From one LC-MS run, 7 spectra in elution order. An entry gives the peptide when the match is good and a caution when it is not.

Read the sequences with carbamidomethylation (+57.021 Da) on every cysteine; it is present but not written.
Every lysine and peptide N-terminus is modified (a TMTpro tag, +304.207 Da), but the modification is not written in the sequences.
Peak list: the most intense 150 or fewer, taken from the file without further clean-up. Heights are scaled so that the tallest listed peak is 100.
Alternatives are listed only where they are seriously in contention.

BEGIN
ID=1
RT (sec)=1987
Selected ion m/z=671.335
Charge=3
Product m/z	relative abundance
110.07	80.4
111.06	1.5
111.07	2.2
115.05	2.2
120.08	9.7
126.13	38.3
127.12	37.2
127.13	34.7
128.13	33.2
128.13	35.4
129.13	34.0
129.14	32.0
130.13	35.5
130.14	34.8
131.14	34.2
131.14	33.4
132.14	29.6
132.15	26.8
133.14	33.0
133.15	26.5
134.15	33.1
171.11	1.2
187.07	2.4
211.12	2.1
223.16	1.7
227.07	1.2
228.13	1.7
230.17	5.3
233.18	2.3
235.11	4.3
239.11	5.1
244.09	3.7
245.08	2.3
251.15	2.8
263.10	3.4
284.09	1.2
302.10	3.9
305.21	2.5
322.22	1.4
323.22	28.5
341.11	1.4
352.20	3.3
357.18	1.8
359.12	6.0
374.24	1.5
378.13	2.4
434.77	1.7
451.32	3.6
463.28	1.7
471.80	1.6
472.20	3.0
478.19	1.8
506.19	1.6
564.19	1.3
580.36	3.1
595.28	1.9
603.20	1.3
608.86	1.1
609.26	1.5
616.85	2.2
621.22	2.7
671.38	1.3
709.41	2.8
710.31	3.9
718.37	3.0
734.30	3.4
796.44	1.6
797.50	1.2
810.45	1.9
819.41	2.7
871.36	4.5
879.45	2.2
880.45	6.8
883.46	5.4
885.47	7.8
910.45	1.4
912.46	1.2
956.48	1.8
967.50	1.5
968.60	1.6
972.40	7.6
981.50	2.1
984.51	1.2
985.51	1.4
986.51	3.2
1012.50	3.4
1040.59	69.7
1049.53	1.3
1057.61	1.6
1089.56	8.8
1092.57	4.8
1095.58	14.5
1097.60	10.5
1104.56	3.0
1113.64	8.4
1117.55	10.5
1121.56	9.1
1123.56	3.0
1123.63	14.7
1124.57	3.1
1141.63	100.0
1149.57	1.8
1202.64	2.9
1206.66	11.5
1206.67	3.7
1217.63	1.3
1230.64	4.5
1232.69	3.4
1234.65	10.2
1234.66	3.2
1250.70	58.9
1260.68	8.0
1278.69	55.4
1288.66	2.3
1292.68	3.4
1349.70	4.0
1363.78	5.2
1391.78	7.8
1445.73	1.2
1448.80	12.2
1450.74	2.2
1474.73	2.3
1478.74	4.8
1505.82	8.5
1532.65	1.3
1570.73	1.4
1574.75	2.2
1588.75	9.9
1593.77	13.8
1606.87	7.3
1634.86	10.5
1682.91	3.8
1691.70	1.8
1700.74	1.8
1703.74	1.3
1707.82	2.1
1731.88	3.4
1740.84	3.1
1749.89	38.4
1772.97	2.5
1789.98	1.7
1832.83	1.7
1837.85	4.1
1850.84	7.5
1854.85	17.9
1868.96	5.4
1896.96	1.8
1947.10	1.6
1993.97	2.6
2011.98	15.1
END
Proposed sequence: unidentified

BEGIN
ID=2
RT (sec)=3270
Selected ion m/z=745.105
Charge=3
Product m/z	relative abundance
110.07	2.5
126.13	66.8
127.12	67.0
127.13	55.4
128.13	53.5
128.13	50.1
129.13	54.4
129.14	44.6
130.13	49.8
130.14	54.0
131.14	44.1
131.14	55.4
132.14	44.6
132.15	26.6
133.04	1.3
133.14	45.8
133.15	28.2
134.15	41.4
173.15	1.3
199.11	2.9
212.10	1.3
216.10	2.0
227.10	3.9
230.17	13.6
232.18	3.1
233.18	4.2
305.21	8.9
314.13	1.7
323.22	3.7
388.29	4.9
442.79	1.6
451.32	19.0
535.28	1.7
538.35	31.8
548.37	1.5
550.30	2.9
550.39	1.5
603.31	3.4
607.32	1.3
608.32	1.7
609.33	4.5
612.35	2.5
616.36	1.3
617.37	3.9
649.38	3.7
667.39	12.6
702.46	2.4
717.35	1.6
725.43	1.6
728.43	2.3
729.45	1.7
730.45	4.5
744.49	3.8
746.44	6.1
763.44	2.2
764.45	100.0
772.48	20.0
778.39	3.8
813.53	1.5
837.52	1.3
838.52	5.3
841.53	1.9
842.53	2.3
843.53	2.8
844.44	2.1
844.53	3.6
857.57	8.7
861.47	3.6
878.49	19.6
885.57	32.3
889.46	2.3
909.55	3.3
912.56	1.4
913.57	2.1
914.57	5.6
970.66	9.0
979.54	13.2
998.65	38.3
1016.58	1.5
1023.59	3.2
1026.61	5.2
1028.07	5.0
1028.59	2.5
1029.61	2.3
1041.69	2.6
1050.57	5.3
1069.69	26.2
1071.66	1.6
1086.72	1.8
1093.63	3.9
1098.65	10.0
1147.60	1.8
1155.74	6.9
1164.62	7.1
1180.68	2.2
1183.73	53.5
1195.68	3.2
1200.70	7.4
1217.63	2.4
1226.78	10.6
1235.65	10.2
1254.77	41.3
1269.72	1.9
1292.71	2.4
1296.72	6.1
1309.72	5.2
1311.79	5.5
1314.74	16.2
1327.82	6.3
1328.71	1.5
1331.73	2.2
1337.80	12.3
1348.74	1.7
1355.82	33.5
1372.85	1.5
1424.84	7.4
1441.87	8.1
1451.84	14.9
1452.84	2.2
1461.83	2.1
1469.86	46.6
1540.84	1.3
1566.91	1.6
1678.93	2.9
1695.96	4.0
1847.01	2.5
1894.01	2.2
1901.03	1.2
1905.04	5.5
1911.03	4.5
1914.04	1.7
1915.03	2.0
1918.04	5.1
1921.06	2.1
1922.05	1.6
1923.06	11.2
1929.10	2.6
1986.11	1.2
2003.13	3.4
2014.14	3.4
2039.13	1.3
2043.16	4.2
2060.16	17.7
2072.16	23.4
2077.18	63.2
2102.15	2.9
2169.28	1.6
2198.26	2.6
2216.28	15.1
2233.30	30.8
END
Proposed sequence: unknown

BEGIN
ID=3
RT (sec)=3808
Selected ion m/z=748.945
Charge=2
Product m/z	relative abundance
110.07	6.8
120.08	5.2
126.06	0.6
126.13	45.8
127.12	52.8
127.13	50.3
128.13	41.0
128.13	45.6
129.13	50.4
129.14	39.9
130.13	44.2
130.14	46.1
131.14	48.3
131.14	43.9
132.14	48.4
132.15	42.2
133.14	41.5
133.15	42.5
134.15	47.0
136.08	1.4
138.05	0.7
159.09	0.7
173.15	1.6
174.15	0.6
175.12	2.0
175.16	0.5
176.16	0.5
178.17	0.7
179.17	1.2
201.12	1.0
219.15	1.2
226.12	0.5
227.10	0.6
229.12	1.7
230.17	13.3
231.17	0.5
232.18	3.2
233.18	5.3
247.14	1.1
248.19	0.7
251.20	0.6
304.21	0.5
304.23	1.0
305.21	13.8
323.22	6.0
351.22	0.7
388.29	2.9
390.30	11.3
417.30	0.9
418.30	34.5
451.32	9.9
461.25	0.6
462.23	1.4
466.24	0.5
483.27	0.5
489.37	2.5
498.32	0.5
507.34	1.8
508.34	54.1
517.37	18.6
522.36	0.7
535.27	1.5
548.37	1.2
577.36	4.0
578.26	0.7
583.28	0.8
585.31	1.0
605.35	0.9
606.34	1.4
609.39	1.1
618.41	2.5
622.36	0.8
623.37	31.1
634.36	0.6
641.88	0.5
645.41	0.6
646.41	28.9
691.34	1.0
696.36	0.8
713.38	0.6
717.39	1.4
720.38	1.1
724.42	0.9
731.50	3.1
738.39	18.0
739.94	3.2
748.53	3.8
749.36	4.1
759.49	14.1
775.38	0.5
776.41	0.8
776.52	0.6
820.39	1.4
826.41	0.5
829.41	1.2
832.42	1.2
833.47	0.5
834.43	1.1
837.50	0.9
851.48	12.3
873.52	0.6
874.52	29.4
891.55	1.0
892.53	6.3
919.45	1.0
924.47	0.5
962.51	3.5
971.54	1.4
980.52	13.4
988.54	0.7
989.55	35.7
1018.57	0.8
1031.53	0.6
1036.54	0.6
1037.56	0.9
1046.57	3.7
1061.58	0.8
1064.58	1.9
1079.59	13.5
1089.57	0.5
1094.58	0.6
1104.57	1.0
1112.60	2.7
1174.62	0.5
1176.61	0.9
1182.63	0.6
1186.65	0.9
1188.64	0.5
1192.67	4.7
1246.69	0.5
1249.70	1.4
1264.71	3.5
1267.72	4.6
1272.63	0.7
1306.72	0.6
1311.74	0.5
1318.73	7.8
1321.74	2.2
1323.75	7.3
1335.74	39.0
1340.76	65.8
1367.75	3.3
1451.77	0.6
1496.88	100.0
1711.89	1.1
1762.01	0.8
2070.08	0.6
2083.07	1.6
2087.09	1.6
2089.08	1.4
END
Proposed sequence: unidentified

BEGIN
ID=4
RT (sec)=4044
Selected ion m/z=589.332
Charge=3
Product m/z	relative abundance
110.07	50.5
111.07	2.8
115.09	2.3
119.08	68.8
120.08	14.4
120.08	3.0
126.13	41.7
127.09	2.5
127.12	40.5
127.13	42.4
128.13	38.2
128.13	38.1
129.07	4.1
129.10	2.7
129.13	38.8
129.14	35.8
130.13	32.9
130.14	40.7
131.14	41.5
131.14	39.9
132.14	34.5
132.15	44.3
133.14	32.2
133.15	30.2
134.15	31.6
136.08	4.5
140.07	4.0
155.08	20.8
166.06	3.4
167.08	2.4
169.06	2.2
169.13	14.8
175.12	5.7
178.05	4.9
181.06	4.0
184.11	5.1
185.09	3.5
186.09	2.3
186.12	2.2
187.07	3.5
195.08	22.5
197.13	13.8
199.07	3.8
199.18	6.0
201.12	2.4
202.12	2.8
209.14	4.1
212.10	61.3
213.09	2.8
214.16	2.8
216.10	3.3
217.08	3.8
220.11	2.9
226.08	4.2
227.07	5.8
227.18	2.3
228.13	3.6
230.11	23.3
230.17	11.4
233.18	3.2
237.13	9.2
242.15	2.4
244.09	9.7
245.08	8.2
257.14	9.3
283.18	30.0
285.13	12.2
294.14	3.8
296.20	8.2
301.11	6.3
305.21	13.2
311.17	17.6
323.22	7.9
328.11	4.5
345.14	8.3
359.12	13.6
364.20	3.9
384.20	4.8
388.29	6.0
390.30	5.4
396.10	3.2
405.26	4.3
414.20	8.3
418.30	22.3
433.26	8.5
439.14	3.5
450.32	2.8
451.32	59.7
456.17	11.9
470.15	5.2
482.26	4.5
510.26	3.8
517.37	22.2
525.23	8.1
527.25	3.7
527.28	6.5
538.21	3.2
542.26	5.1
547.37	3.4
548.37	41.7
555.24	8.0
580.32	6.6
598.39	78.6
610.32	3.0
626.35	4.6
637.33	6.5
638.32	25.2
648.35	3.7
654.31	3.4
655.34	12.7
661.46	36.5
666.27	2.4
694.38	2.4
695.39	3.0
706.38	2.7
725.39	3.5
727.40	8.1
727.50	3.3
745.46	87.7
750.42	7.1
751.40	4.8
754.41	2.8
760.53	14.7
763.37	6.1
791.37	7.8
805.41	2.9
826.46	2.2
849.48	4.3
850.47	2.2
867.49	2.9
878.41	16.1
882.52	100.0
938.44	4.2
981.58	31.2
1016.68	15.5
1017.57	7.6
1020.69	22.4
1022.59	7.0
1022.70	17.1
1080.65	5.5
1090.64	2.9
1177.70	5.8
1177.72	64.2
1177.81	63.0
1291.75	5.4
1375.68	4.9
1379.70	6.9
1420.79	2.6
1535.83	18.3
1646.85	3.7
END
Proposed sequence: unidentified

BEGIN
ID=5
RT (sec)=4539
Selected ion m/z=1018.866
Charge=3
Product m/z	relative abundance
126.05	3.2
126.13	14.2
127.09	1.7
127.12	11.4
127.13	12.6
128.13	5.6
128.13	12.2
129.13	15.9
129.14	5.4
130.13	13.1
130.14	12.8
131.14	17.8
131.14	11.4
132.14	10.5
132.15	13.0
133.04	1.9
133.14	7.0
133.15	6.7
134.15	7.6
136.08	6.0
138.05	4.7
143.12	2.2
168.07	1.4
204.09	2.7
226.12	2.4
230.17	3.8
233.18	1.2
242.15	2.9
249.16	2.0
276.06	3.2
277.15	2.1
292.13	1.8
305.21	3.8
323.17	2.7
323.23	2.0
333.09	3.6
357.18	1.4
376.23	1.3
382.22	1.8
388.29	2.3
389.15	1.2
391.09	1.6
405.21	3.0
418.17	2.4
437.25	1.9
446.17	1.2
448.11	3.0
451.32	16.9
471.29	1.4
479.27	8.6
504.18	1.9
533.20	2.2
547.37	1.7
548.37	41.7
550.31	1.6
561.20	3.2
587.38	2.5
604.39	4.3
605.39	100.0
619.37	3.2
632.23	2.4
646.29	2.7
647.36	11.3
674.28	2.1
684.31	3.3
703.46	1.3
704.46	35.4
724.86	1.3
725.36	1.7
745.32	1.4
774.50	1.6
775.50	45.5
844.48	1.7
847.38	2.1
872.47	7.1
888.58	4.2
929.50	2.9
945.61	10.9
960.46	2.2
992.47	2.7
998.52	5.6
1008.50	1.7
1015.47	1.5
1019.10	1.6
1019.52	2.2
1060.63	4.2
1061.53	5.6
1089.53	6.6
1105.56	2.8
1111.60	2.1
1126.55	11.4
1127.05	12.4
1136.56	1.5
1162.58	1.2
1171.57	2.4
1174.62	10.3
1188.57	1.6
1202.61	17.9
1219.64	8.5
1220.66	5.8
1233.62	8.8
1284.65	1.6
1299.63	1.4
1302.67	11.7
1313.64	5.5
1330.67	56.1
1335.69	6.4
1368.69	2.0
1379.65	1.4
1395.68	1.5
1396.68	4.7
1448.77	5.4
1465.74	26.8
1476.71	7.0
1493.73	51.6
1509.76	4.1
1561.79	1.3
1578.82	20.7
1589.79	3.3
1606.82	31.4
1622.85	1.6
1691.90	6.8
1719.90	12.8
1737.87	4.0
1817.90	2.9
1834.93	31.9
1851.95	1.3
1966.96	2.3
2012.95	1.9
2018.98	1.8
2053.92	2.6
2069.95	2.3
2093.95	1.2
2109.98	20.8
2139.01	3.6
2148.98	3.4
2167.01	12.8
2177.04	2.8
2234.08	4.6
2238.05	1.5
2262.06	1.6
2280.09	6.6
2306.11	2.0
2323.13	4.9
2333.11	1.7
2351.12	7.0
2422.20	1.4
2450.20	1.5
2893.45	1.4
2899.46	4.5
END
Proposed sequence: no reliable match

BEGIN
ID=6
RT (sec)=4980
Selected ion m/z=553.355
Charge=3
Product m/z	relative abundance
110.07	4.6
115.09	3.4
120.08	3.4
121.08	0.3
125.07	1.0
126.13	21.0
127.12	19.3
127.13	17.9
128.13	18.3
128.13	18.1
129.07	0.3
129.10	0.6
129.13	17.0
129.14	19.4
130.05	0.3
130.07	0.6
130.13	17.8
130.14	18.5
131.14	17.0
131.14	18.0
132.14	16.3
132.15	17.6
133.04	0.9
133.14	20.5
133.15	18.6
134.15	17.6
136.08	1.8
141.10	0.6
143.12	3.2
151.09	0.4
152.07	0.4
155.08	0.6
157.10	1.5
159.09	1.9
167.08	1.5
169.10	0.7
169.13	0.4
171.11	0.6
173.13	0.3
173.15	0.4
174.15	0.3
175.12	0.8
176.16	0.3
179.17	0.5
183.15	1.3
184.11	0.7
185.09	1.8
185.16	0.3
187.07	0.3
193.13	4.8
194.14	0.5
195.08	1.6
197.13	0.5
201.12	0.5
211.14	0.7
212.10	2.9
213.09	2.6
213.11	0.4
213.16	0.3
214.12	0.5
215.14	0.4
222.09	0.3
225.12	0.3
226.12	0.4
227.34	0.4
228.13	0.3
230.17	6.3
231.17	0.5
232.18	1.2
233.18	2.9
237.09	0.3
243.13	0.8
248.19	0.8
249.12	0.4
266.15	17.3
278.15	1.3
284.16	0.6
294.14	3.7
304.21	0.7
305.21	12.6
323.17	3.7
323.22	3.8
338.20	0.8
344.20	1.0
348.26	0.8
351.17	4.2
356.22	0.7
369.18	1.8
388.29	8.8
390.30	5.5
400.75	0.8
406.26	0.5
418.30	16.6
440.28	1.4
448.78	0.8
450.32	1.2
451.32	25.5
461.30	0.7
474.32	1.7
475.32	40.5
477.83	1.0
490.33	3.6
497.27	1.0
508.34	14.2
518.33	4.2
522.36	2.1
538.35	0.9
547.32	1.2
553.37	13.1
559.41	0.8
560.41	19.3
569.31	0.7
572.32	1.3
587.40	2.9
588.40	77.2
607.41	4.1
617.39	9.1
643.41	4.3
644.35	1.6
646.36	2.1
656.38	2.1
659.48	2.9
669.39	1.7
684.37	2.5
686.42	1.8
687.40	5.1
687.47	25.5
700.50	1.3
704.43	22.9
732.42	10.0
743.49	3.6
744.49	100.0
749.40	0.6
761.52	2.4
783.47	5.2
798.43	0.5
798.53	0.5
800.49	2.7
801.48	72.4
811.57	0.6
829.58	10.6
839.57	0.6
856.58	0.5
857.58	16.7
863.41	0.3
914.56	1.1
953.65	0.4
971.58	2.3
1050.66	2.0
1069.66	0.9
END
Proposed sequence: unidentified

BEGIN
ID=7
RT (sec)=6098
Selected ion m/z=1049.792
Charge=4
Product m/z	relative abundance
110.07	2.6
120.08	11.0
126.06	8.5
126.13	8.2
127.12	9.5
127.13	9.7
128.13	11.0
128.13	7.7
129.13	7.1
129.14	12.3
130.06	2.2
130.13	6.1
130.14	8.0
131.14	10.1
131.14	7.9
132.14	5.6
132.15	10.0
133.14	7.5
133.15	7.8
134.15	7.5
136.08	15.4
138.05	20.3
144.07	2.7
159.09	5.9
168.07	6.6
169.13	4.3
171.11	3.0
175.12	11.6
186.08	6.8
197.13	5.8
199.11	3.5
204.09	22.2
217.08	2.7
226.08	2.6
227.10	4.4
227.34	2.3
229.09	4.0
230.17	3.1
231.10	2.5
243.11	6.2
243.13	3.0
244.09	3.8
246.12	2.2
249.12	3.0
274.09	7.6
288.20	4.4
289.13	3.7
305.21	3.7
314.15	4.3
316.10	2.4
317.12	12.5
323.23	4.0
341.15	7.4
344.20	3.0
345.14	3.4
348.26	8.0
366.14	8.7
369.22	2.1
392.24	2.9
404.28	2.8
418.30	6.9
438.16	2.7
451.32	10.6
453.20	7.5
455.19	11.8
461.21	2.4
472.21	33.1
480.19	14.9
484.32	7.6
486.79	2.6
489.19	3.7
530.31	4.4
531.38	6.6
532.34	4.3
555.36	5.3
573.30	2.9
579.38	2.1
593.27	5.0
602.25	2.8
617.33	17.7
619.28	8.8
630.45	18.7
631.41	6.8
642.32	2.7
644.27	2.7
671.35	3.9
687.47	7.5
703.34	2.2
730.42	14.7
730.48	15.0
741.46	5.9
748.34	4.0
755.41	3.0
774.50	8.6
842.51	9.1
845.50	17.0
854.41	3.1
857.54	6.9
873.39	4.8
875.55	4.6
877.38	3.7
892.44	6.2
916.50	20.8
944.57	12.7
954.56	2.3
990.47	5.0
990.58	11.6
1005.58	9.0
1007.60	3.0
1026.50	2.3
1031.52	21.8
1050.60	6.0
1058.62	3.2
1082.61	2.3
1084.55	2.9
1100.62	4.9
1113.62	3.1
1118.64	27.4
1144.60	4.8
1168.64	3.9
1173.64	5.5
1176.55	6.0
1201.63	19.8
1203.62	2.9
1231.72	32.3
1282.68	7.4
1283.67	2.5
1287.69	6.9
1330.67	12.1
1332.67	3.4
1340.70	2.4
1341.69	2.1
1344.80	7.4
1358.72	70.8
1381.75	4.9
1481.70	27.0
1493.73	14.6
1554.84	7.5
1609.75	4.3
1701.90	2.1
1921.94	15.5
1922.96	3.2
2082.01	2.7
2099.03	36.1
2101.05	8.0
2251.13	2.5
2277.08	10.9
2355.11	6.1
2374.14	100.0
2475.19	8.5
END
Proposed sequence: unassigned

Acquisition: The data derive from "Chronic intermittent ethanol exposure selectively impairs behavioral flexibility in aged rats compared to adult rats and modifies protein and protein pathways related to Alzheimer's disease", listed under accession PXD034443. Species sampled: Rattus norvegicus. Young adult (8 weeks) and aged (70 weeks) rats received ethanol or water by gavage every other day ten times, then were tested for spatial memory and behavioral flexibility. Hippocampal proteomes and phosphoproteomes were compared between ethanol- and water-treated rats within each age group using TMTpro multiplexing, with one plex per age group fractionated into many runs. The sample: material: hippocampus; time: young adult (8 weeks old at start); tmt mix: ethanol gavage and water gavage rats; fraction: 23. Protease: trypsin. Spectra from Q Exactive HF.